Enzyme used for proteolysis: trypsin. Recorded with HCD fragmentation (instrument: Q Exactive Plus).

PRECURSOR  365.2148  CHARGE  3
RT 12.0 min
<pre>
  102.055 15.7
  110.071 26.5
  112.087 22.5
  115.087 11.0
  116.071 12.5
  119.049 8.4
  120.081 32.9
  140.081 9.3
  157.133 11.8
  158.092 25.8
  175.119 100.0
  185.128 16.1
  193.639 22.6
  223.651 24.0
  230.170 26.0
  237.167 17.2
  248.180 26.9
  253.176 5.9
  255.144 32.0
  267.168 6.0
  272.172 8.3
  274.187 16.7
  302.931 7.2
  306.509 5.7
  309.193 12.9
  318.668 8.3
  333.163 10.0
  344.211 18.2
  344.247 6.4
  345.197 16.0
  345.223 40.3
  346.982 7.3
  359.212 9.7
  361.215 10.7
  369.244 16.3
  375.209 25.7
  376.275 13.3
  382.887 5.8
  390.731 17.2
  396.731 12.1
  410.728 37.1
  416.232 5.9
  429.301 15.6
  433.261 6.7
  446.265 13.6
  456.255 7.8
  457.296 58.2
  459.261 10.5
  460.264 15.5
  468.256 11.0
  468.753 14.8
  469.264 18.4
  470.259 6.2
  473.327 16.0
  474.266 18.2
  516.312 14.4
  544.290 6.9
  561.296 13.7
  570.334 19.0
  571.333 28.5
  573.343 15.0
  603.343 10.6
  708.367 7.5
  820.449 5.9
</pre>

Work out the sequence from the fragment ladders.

The precursor appears at m/z 365.2148 with charge 3+; its neutral mass is 1092.623 Da.

We read the y series from the C-terminus, starting from water plus a proton (19.018):
y1 175.119: +156.101 = R
y2 274.187: +99.068 = V
y3 345.223: +71.036 = A
y4 474.266: +129.043 = E
y5 561.296: +87.030 = S
y6 708.367: +147.071 = F
Between the last y ion and the whole peptide (MH+): 385.26 = R with the terminal +229.16

Spectrum assigned to [TMT6plex]-RFSEAVR (calc. 1092.624 Da).

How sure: confident
Labelled peaks: y1 at 175.119; y2 at 274.187; y3 at 345.223; y4 at 474.266; y5 at 561.296; y6 at 708.367; b1^2 at 193.639; b4^2 at 375.209; b5 at 820.449; b5^2 at 410.728; b6^2 at 460.264; y1-NH3 at 158.092; y4-H2O at 456.255; b2-NH3 at 516.312; b3-NH3 at 603.343; precursor-H2O^3 at 359.212; E immonium at 102.055; R-NH3 immonium at 112.087; F immonium at 120.081; intact tag at 230.170